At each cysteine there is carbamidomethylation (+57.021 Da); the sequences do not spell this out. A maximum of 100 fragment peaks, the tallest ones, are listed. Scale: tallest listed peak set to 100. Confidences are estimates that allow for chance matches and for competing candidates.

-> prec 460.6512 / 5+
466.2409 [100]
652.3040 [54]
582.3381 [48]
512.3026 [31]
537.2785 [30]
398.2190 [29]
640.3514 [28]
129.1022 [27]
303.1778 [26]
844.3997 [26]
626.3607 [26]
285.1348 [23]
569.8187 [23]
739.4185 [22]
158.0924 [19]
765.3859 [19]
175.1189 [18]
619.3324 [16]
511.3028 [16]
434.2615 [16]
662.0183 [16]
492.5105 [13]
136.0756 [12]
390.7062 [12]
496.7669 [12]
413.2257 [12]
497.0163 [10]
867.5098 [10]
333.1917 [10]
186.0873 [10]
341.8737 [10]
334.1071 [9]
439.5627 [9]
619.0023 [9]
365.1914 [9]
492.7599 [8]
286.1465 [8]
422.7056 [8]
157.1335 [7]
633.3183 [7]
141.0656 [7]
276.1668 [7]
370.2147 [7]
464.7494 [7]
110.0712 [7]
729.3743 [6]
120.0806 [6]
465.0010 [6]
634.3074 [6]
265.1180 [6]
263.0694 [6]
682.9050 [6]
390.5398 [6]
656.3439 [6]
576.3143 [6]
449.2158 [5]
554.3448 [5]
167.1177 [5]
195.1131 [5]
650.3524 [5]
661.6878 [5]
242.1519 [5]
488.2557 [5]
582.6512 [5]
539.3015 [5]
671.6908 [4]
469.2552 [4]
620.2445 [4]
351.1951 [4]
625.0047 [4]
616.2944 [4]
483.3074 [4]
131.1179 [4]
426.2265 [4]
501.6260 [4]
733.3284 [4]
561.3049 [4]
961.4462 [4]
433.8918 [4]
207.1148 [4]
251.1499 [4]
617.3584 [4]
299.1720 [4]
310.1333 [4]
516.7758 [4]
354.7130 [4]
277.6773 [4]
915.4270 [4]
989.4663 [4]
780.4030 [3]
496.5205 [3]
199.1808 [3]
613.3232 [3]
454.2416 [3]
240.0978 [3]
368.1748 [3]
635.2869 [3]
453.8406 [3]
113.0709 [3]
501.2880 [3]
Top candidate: NALQQENHIIDGVKVQVHTR, 0.99
PTMs: none
Formula: C98H163N33O31
Observed mass: 2298.220 Da
Residues whose order the peaks leave open: N1-A2, Q5-E6, G12-V13, Q16-V17
Fragment assignments: 175.1189 is y1, 276.1668 is y2, 413.2257 is y3, 207.1148 is y3^2, 640.3514 is y5, 739.4185 is y6, 370.2147 is y6^2, 867.5098 is y7, 434.2615 is y7^2, 341.8737 is y9^3, 569.8187 is y10^2, 626.3607 is y11^2, 682.9050 is y12^2, 501.2880 is y13^3, 539.3015 is y14^3, 625.0047 is y16^3, 186.0873 is b2, 299.1720 is b3, 561.3049 is y10-NH3^2, 617.3584 is y11-H2O^2, 537.2785 is b5-H2O, 158.0924 is a2, 365.1914 is internal NHI, 110.0712 is H immonium, 501.6260 is y13^3 13C
Another precursor seems to contribute: FHLIAM(ox)DAYQR/3 at m/z 460.90, with 285.1348 is b2, 303.1778 is y2, 398.2190 is b3, 466.2409 is y3, 511.3028 is b4, 582.3381 is b5, 652.3040 is y5, 729.3743 is b6, 844.3997 is b7

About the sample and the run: Species of origin: Homo sapiens. Sample details: strain: HAP1; material: cells; genotype: ADO knockout, transfected with JUNB-FLAG plasmid; health: chronic myelogenous leukemia derived cell line; treatment: non-targeting control siRNA; dose: 25 nM siRNA; medium: IMDM; extract: JUNB-FLAG immunoprecipitation (Flag-Trap), Arg-C digest. Note that the data were acquired on Orbitrap Eclipse with HCD fragmentation.